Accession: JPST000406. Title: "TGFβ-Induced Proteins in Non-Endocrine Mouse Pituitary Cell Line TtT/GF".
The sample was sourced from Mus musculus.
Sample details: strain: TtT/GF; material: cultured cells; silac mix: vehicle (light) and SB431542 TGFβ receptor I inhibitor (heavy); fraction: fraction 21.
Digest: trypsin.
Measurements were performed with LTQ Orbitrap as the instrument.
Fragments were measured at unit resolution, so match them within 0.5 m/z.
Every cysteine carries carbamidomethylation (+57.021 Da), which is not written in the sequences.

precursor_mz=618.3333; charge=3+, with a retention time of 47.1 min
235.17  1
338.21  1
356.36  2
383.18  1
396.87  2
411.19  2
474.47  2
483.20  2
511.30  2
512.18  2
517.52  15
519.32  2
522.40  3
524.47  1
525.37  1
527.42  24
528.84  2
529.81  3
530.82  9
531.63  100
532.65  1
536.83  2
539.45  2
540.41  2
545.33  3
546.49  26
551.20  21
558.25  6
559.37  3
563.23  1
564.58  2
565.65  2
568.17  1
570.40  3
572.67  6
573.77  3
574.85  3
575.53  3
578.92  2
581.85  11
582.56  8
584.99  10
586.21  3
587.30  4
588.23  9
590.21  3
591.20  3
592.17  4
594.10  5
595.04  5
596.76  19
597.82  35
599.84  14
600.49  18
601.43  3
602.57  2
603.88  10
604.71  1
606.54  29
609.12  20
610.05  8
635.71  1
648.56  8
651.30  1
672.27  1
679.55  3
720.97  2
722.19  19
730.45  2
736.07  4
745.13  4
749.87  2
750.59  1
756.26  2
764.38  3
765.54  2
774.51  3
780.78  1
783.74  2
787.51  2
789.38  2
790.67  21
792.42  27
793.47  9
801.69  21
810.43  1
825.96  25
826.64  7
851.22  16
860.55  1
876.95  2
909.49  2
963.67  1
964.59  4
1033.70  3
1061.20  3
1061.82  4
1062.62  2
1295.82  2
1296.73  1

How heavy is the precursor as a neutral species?
Computed: 1851.978 Da. Method: (m/z − 1.00728) × 3.

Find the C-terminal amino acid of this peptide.
K, that is, lysine.

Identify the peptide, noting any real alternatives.
TTAHFPHPPQCTLLVK[Label:13C(6)]
ID confidence: almost certain

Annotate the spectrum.
964.59 (y8), 531.63 (y9^2+), 599.84 (y10^2+), 648.56 (y11^2+), 722.19 (y12^2+), 790.67 (y13^2+), 527.42 (y13^3+), 825.96 (y14^2+), 551.20 (y14^3+), 584.99 (y15^3+), 558.25 (b5), 792.42 (b7), 396.87 (b7^2+), 745.13 (b13^2+), 801.69 (b14^2+), 851.22 (b15^2+), 793.47 (b7 M+1)

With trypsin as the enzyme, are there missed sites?
Zero missed sites.